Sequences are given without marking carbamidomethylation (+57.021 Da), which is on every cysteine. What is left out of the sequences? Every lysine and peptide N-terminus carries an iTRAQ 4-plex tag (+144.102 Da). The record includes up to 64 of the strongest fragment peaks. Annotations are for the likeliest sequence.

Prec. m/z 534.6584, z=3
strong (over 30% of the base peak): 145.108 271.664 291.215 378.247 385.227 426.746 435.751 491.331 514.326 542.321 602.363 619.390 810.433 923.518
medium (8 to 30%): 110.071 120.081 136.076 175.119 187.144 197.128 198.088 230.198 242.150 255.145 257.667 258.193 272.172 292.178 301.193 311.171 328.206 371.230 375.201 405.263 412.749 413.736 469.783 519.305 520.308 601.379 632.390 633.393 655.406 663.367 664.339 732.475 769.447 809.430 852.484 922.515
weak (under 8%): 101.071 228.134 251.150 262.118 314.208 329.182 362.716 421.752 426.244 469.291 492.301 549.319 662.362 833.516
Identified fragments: 291.22 [y1 +K]; 378.25 [y2 +S]; 491.33 [y3 +L]; 619.39 [y4 +Q]; 732.48 [y5 +L]; 833.52 [y6 +T]; 292.18 [b1 +F]; 405.26 [b2 +L]; 542.32 [b3 +H]; 271.66 [b3++]; 655.41 [b4 +L]; 328.21 [b4++]; 769.45 [b5 +N]; 385.23 [b5++]; 435.75 [b6++ +T]; 601.38 [y4-H2O]; 602.36 [y4-NH3]; 301.19 [y4-H2O++]; 852.48 [b6-H2O]; 426.75 [b6-H2O++]; 514.33 [a3]; 228.13 [int LN]; 242.15 [int LQ]; 251.15 [int LH]; 311.17 [int LNT-H2O]; 329.18 [int LNT]; 101.07 [Imm-Q]; 110.07 [Imm-H]; 120.08 [Imm-F]; 145.11 [cleaved tag]
Interpretation: FLHLNTLQLSK
Confidence: high, 99%
Mods: only the fixed ones
Monoisotopic mass: 1600.9544 Da
Mass error: -0.7 ppm
Backbone bonds with an ion: 10 of 10
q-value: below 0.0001
Protein: Phosphatidylinositol glycan anchor biosynthesis, class G (Pigg, D3Z3Y1)
Protein positions: 350-360
Neutral mass: 1600.953 Da
Order not fixed by the main ion series: none

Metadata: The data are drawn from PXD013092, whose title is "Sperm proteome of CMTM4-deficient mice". Organism of origin: Mus musculus. Sample details: material: sperm; itraq mix: Cmtm4 knockout and wild type. Digest: trypsin. Analysis was carried out on Q Exactive.